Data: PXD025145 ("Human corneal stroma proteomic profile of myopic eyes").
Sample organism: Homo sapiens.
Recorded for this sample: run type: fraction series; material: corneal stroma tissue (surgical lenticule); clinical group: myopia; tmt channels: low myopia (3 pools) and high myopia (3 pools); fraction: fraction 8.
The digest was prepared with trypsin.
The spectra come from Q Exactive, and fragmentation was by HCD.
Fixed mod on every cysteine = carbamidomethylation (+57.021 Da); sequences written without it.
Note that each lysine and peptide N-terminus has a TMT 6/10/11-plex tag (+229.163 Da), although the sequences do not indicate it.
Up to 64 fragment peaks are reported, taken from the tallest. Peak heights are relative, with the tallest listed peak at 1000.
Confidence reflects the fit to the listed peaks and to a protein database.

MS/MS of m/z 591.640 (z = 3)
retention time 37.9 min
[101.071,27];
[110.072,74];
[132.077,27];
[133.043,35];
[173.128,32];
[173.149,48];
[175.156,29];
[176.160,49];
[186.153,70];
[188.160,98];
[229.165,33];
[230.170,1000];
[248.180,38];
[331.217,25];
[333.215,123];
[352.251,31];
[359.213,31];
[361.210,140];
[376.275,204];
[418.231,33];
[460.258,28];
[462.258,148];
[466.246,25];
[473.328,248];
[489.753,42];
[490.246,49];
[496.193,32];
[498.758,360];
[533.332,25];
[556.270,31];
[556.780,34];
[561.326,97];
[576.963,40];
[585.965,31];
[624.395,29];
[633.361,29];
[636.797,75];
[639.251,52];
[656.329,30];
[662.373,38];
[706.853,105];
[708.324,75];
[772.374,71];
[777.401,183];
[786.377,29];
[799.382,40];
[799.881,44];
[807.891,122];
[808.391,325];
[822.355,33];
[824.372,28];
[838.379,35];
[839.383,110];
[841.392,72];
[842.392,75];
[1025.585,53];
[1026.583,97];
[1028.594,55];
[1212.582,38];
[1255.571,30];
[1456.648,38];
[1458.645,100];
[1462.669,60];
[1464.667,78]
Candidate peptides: {"MTVTDQVNCPK, carrying a sodium ion in place of a proton (+21.982 Da) at an undetermined site": "90%"}
Neutral mass: 1771.898 Da
Ions assigned: y1 376.28, y2 473.33, y3 633.36, y7²⁺ 556.27, y8 1212.58, y9²⁺ 656.33, y10²⁺ 706.85, b1 361.21, b2 462.26, b3 561.33, b4 662.37, b5 799.38, a1 333.22, a3 533.33, prec-NH3³⁺ 585.97, Imm-Q 101.07, Imm-C(cam) 133.04, cleaved tag 230.17